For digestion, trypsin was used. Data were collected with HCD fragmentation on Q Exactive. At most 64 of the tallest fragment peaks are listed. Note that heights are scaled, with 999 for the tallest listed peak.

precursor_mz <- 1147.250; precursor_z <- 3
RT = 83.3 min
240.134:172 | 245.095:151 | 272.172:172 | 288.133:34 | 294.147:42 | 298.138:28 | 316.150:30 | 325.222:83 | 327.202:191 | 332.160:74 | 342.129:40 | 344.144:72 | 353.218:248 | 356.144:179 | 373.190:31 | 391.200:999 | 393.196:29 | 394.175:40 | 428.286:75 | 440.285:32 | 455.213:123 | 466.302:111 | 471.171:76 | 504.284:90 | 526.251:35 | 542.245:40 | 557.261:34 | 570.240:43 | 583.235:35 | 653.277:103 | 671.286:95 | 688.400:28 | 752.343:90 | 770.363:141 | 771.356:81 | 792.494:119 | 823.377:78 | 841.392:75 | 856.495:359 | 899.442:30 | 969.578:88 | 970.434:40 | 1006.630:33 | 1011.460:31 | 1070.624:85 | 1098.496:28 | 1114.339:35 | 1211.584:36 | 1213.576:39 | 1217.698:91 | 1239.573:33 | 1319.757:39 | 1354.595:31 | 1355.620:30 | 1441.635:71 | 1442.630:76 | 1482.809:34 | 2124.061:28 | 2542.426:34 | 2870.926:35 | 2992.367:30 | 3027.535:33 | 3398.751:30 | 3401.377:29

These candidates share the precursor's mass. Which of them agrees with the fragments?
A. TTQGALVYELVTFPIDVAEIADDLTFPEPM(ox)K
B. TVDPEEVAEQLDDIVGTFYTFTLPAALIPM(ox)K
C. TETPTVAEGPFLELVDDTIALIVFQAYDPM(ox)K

TVDPEEVAEQLDDIVGTFYTFTLPAALIPM(ox)K, listed as B. Compare the matched b and y ions: 2 for A, 18 for B and 2 for C.

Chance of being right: 0.99
Ions assigned: 391.200 = y3, 856.495 = y8, 353.218 = int. LPAA, 327.202 = y3-CH4SO, 356.144 = int. PEE, 240.134 = int. PAA, 245.095 = int. PM(ox), 770.363 = b7, 455.213 = int. PEEV, 792.494 = y8-CH4SO, 466.302 = int. PAALI, 653.277 = b6-H2O, 671.286 = b6, 1217.698 = y11, 752.343 = b7-H2O, 504.284 = y4, 969.578 = y9, 1070.624 = y10, 823.377 = b8-H2O, 471.171 = int. DPEE, 1442.630 = b13 iso1, 841.392 = b8, 344.144 = int. LDD, 1441.635 = b13, 294.147 = y2, 342.129 = int. DPE, 542.245 = b5, 970.434 = b9, 1211.584 = b11, 526.251 = int. PEEVA, 3027.535 = y27, 1006.630 = y10-CH4SO, 440.285 = y4-CH4SO, 373.190 = y3-H2O, 316.150 = b3, 298.138 = b3-H2O, 1098.496 = b10, 688.400 = y6